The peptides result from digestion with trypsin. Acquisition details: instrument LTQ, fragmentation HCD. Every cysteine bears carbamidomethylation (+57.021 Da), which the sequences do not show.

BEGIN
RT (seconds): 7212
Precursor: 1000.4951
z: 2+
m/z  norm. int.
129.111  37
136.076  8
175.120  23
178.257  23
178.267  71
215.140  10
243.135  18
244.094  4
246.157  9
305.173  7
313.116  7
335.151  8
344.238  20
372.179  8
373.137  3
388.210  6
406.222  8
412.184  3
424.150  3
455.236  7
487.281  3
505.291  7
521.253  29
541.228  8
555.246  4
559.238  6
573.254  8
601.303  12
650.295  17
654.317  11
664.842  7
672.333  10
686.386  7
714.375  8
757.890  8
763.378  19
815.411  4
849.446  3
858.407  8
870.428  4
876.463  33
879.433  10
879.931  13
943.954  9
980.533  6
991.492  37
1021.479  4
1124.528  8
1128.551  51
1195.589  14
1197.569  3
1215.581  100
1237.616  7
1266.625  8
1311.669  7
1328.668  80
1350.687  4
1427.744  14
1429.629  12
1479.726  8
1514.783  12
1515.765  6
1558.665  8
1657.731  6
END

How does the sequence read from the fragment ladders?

Charge 2+ and m/z 1000.4951 put the neutral mass of the precursor at 1998.976 Da.

y fragments, read from the C-terminus, starting with one water and one proton (19.018):
y1 175.120: +156.102 = R
y2 246.157: +71.037 = A
y(n) 521.253: +275.096 = a mass that would fit M(+15.99) + Q
y(n) 650.295: +129.042 = E
y(n) 763.378: +113.083 = L/I
y(n) 876.463: +113.085 = L/I
y(n) 991.492: +115.029 = D
y(n) 1128.551: +137.059 = H
y(n) 1215.581: +87.030 = S
y(n) 1328.668: +113.087 = L/I
y(n) 1427.744: +99.076 = V
y(n) 1514.783: +87.039 = S
MH+ minus the last y ion: 485.20 = an unresolved gap

Here is the b series, read from the N-terminus and starting from a proton (1.007):
b2 243.135: +242.128 = a mass that would fit E + L/I, or K + N
b3 372.179: +129.044 = E
b5 573.254: +201.075 = a mass that would fit N + S
b(n) 1124.528: +551.274 = an unresolved gap
b(n) 1237.616: +113.088 = L/I
b(n) 1350.687: +113.071 = L/I

Between the cleavages of b 372.179 and y 1514.783, by the precursor mass: 114.03 = N

The steps fix (242.128 Da)ENSVLSHDLLE(275.096 Da)AR, where a mass stands for residues that they leave open. I and L are not distinguished.

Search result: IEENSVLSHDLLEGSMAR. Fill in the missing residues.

The gap of 242.128 is IE, calculated 242.127.
The gap of 275.096 is GSM, calculated 275.094.
The peptide's calculated mass is 1998.968 Da.

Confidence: almost certain
Matched peaks:
ion	m/z
y1+	175.120
a2+	215.140
b2+	243.135
internal EN	244.094
y2+	246.157
b3+	372.179
internal EEN	373.137
y5+	521.253
b5-H2O+	555.246
b5+	573.254
y6+	650.295
b6-H2O+	654.317
y12++	664.842
y13++	714.375
y14++	757.890
y7+	763.378
y16-H2O++	870.428
y8+	876.463
y16++	879.433
y16++ isotope	879.931
y17++	943.954
y9+	991.492
b10+	1124.528
y10+	1128.551
y11-H2O+	1197.569
y11+	1215.581
b11+	1237.616
y12+	1328.668
b12+	1350.687
y13+	1427.744
y14+	1514.783